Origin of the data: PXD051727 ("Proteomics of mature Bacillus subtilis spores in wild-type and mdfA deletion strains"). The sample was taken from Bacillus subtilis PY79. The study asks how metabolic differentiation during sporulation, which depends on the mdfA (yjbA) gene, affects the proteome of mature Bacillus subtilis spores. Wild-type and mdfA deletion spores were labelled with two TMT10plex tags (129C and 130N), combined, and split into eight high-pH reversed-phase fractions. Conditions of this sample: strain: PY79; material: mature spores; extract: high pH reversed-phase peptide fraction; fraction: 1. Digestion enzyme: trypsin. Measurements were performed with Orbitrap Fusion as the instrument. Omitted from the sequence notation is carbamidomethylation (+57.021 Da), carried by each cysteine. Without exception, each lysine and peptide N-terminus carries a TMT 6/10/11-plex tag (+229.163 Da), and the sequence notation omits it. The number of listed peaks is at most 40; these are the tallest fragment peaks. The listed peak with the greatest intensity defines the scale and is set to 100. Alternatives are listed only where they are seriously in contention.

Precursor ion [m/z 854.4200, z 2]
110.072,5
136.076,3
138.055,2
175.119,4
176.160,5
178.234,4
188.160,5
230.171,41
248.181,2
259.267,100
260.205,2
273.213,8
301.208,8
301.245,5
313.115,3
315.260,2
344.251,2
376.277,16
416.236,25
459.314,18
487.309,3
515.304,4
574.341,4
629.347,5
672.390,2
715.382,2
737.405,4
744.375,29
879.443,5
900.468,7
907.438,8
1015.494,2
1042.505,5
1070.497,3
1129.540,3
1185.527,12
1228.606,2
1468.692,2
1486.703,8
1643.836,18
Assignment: ADVNDYYDM[+15.9949]K - very high
Modified residues: oxidation on M9; Elemental formula: C69[13C]8H116N14[15N]2O25S; Calculated mass: 1706.8227 Da; From protein: SpoIVD-associated factor A (safA, O32062); Residues: 114-123; Measured neutral mass: 1706.825 Da; Peptide ends: one end was not made by the enzyme
Marked peaks:
136.076	Y immonium
230.171	whole tag
273.213	a1
301.208	b1
376.277	y1
416.236	b2
459.314	y2-CH4SO
487.309	a3
515.304	b3
574.341	y3-CH4SO
629.347	b4
737.405	y4-CH4SO
744.375	b5
879.443	a6
900.468	y5-CH4SO
907.438	b6
1015.494	y6-CH4SO
1042.505	a7
1070.497	b7
1129.540	y7-CH4SO
1185.527	b8
1228.606	y8-CH4SO